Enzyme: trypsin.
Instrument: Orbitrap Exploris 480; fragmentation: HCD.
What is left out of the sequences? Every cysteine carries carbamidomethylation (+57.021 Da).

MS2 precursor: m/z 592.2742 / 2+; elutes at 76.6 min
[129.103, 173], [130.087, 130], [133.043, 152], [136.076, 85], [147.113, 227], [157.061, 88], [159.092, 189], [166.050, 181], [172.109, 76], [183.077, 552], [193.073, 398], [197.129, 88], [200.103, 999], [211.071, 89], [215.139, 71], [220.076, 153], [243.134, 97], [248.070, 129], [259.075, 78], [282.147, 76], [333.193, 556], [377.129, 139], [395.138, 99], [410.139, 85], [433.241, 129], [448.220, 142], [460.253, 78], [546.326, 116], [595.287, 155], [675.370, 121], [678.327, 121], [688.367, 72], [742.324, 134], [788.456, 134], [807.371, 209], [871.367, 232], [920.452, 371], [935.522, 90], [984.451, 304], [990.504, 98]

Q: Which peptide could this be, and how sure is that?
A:
1. AQIEM[+15.9949]FDWK (prob. 0.99)

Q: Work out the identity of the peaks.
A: 129.103 y1-H2O, 130.087 y1-NH3, 147.113 y1, 159.092 immonium W, 172.109 a2, 183.077 b2-NH3, 200.103 b2, 215.139 int. IE-CO, 243.134 int. IE, 333.193 y2, 410.139 int. M[+15.9949]FD, 448.220 y3, 595.287 y4, 678.327 y5-CH4SO, 742.324 y5, 871.367 y6, 920.452 y7-CH4SO, 984.451 y7
Likely interfering peptide: CSFLEIGTQK/2 at m/z 591.79, with 248.070 b2, 395.138 b3, 433.241 y4, 546.326 y5, 675.370 y6, 788.456 y7, 807.371 b7, 935.522 y8